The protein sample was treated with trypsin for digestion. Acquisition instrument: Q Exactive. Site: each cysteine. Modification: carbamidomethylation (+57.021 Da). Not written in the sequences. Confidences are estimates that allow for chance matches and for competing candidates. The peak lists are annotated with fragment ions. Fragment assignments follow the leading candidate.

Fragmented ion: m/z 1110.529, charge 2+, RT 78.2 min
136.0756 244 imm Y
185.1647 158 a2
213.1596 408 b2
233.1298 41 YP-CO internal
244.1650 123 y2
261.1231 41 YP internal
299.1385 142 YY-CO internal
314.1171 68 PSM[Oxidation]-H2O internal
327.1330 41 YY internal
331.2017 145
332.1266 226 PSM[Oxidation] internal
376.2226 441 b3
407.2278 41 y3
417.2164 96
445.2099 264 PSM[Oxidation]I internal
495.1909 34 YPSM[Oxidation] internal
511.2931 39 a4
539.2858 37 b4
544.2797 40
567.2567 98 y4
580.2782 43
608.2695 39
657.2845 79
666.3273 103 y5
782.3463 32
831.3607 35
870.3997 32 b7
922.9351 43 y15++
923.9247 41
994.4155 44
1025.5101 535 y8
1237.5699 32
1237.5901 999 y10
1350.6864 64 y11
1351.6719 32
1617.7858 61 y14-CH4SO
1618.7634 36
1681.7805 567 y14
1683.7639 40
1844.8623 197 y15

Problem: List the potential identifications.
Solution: {"VIYYPSM[Oxidation]IPDPYVVCYPK": 0.85}

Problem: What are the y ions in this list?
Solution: y2, y3, y4, y5, y8, y10, y11, y14 and y15.

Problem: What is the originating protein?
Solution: Sperm protein (Mst98Ca, Q24403), residues 110 to 127 (not unique: other genes encoding it, 1).

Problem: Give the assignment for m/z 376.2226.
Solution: That's b3 at m/z 376.2226, in other words the first 3 residues (VIY), charge 1+.